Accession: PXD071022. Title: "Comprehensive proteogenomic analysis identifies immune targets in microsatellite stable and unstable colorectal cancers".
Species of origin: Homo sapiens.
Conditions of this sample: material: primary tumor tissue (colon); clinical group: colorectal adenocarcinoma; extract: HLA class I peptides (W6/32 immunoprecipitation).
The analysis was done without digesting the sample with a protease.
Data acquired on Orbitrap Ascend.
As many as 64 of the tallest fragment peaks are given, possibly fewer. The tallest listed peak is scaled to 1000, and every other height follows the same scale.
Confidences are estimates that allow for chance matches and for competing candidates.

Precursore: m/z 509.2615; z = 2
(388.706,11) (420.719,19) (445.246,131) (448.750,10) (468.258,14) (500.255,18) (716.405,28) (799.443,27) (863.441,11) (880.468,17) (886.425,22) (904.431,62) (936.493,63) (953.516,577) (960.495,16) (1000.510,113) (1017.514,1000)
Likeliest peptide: GPM[Oxidation]KRENGL
Confidence: probable
Could also be: -
Modifications: oxidation on M3 | Formula: C41H72N14O14S | Precursor error: +1.1 ppm | Cleavages seen: 4 of 8 | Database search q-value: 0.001 | Neutral mass: 1016.508 Da | Stretches of unproven order: K4-G8
Peaks accounted for:
- 1017.514: p
- 716.405: y6
- 799.443: y7-CH4SO
- 886.425: b8
- 500.255: p-H2O++
- 960.495: y8
- 863.441: y7